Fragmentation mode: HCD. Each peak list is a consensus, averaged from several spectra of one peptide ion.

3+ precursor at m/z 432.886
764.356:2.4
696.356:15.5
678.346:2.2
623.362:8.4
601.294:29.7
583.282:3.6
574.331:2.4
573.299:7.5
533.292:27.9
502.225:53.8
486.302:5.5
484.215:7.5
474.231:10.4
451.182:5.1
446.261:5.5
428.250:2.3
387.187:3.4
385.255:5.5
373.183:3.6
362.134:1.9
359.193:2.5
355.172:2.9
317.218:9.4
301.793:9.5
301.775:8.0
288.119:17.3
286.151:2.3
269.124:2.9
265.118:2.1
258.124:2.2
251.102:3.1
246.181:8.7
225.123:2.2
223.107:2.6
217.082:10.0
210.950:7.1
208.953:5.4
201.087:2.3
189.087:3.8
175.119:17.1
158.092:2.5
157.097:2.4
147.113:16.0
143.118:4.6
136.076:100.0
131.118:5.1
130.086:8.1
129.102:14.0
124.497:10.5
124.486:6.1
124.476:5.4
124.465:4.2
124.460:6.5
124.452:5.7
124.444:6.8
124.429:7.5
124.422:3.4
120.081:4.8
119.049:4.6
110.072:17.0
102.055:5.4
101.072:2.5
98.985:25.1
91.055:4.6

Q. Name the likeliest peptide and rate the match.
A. ERSEVYSEAVK (0.99)

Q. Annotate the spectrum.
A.
- a1, 102.06
- y1-H2O, 129.10
- y1-NH3, 130.09
- imm(Y), 136.08
- y1, 147.11
- internal-SE-CO, 189.09
- internal-EA, 201.09
- internal-SE, 217.08
- internal-YS-CO, 223.11
- y2, 246.18
- internal-YS, 251.10
- b2-NH3, 269.12
- b2, 286.15
- internal-SEA, 288.12
- y3, 317.22
- b3-H2O, 355.17
- b3, 373.18
- internal-SEAV, 387.19
- y4-H2O, 428.25
- y4, 446.26
- internal-YSEA, 451.18
- a4, 474.23
- b4-H2O, 484.22
- b4, 502.23
- y5, 533.29
- a5, 573.30
- b5-H2O, 583.28
- b5, 601.29
- y6-H2O, 678.35
- y6, 696.36
- b6, 764.36

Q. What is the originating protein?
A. mRNA interferase toxin RelE (relE, P0C077), residues 82 to 92.

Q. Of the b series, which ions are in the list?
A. b2, b3, b4, b5 and b6.

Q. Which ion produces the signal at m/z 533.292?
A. The peak at m/z 533.292 is assigned to y5, which represents the last 5 residues (SEAVK), charge 1+.

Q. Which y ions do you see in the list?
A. y1, y2, y3, y4, y5 and y6.